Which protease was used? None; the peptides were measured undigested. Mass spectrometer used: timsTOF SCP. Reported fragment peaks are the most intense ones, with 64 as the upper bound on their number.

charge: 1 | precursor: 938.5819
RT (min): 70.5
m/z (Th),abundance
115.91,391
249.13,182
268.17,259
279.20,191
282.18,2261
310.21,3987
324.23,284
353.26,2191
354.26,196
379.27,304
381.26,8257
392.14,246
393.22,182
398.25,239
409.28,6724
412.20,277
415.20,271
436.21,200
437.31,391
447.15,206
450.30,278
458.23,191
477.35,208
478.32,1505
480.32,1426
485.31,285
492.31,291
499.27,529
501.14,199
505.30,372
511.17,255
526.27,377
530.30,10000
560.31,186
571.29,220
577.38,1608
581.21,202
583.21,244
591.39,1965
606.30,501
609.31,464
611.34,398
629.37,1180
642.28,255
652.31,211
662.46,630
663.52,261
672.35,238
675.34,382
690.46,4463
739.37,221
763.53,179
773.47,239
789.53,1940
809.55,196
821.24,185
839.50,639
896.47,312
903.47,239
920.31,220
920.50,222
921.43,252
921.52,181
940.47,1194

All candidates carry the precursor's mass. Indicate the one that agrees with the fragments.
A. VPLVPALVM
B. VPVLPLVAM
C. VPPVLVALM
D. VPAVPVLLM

A, that is, VPLVPALVM. For the b and y ions, the match counts are 9 for A, 4 for B, 2 for C and 3 for D.

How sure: 99%
Interpreted peaks:
* 249.13 = y2
* 268.17 = VPA internal
* 282.18 = PAL internal
* 310.21 = b3
* 381.26 = LVPA internal
* 409.28 = b4
* 530.30 = y5
* 577.38 = b6
* 591.39 = PLVPAL internal
* 629.37 = y6
* 662.46 = a7
* 690.46 = b7
* 789.53 = b8
* 839.50 = y8